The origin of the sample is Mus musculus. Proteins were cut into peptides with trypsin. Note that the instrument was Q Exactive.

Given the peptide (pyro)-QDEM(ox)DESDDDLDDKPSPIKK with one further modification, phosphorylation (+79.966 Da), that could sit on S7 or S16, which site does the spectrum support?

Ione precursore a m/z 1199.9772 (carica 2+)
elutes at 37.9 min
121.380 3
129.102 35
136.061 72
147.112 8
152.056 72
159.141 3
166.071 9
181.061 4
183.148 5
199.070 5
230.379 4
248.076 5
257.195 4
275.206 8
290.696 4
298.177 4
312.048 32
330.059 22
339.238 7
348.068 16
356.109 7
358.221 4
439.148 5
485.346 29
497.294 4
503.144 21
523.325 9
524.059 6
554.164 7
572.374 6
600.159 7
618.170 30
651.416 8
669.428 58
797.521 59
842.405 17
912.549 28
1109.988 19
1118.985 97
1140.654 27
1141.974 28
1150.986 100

The site is S7: (pyro)-QDEM(ox)DES(ph)DDDLDDKPSPIKK. Putting the modification on S7 matches y6 at 669.428, y7 at 797.521 and y8 at 912.549; putting it on S16 does not.

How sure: 0.99
Matched peaks:
129.102 → y1-H2O
147.112 → y1
199.070 → a2
257.195 → y2-H2O
275.206 → y2
298.177 → int SPI
339.238 → int PIK
356.109 → b3
439.148 → b4-CH4SO
485.346 → y4
503.144 → b4
523.325 → int PSPIK
572.374 → y5
600.159 → b5-H2O
618.170 → b5
651.416 → y6-H2O
669.428 → y6
797.521 → y7
842.405 → y15-H3PO4++
912.549 → y8
1140.654 → y10
1150.986 → precursor-H3PO4++